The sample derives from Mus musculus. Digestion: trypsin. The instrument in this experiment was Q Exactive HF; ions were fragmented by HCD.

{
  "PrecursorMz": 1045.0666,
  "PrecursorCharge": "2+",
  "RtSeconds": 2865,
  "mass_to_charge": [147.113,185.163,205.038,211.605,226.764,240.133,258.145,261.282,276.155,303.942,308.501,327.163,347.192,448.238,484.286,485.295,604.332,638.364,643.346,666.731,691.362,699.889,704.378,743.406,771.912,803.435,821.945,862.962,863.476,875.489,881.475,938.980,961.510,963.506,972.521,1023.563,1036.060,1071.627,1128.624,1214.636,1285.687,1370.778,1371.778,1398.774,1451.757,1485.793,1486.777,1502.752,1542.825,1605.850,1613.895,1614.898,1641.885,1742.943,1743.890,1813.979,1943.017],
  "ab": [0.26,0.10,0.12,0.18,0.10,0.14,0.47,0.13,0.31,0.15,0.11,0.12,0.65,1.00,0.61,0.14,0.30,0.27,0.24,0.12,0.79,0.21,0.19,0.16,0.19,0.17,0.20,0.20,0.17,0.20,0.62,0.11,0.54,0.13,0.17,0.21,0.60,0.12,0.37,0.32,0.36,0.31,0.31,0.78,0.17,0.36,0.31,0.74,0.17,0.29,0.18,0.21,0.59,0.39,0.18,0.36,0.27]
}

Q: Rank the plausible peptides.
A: {"VLDRPGPPEGPVAISGVTAEK": "99%"}

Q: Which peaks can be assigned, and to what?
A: 147.11 = y_1 | 276.16 = y_2 | 347.19 = y_3 | 448.24 = y_4 | 604.33 = y_6 | 691.36 = y_7 | 875.49 = y_9 | 1128.62 = y_12 | 1451.76 = y_15 | 1605.85 = y_17 | 803.44 = y_17++ | 881.48 = y_18++ | 938.98 = y_19++ | 484.29 = b_4 | 638.36 = b_6 | 961.51 = b_9 | 1214.64 = b_12 | 1285.69 = b_13 | 643.35 = b_13++ | 1398.77 = b_14 | 699.89 = b_14++ | 1485.79 = b_15 | 743.41 = b_15++ | 1542.83 = b_16 | 771.91 = b_16++ | 1641.89 = b_17 | 1742.94 = b_18 | 1813.98 = b_19 | 1943.02 = b_20 | 258.15 = y_2-H2O | 862.96 = b_18-H2O++ | 863.48 = b_18-NH3++ | 963.51 = b_20-NH3++ | 185.16 = a_2 | 1370.78 = a_14 | 1613.90 = a_17 | 1036.06 = precursor-H2O++ | 1371.78 = a_14 iso1 | 1614.90 = a_17 iso1

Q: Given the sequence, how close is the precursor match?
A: Calculation gives m/z 1045.0680, hence an error of -1.4 ppm.

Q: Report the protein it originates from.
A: Titin (Ttn, A2ASS6), residues 24422 to 24442.